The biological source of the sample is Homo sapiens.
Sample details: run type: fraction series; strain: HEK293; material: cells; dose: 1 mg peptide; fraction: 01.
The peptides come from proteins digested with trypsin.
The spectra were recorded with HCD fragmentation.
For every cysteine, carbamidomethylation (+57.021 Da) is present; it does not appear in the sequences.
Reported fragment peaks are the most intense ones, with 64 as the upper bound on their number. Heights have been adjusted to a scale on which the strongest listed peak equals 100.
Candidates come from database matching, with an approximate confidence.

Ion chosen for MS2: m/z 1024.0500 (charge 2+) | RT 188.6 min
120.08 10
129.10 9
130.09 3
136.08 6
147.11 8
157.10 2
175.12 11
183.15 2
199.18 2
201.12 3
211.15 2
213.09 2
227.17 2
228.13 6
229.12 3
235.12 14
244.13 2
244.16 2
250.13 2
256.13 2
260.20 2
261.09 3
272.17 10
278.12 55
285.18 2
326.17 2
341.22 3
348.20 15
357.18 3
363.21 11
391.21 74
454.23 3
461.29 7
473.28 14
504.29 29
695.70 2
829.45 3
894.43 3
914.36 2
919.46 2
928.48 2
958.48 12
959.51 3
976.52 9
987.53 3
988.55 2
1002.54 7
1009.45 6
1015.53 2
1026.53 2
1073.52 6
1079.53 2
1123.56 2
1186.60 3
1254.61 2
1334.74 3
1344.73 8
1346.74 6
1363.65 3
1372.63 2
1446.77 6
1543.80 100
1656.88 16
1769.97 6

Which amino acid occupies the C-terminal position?
Arginine (R)

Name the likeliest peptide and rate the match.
{"(+43.01)-PHIIPFILDEIGADVQAR": "almost certain"}

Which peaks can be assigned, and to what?
120.08 = F immonium, 175.12 = y1, 199.18 = internal-II-CO, 201.12 = internal-LD-CO, 227.17 = internal-II, 228.13 = internal-VQ, 229.12 = internal-LD, 250.13 = a2, 278.12 = b2, 357.18 = internal-IGAD, 363.21 = a3, 391.21 = b3, 461.29 = internal-HIIP, 473.28 = y4, 504.29 = b4, 829.45 = y8, 928.48 = b17-NH3++, 1015.53 = parent-NH3++, 1073.52 = y10, 1186.60 = y11, 1543.80 = y14, 1656.88 = y15, 1769.97 = y16

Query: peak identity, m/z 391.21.
m/z 391.21, ion b3, the first 3 residues (PHI), charge 1+.

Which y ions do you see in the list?
y1, y4, y8, y10, y11, y14, y15 and y16.

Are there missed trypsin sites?
No, none.